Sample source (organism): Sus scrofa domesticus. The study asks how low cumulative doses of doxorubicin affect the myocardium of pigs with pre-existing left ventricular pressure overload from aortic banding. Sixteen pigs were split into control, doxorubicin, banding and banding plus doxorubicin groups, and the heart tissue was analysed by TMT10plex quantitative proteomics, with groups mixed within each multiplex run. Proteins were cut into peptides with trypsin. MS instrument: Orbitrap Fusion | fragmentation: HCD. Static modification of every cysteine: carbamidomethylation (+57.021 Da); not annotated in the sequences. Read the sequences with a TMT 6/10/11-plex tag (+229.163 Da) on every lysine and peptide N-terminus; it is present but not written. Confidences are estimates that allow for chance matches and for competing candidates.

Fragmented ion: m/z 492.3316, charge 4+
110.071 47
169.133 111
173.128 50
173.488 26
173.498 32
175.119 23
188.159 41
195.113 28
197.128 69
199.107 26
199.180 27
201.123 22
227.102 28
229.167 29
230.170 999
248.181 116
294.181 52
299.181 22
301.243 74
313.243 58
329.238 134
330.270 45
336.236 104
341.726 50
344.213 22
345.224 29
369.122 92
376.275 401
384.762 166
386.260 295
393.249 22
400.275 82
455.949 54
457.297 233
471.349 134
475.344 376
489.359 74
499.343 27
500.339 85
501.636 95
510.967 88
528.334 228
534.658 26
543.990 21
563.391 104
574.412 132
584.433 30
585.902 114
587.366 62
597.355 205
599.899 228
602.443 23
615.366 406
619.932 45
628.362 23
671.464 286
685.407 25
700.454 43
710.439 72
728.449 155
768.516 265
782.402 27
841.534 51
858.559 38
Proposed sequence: VAGASLLKPPVVK (0.99)
Mods: only the fixed ones
Molecular formula: C84[13C]12H167N18[15N]3O21
Theoretical neutral mass: 1965.2959 Da
Cleavages seen: 12 of 12
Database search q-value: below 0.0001
Residues whose order the peaks leave open: none
Peaks accounted for: 169.133 [internal-PV-CO], 173.128 [internal-SL-CO], 195.113 [internal-PP], 197.128 [internal-PV], 201.123 [internal-SL], 230.170 [cleaved tag], 294.181 [internal-PPV], 301.243 [a(1)], 329.238 [b(1)], 336.236 [y(4)^2+], 376.275 [y(1)], 384.762 [y(5)^2+], 393.249 [internal-PPVV], 400.275 [b(2)], 457.297 [b(3)], 471.349 [internal-LK], 475.344 [y(2)], 500.339 [a(4)], 528.334 [b(4)], 563.391 [y(6)^2+], 574.412 [y(3)], 584.433 [internal-LLK], 597.355 [b(5)-H2O], 599.899 [b(8)^2+], 615.366 [b(5)], 619.932 [y(7)^2+], 671.464 [y(4)], 700.454 [a(6)], 710.439 [b(6)-H2O], 728.449 [b(6)], 768.516 [y(5)], 841.534 [b(7)]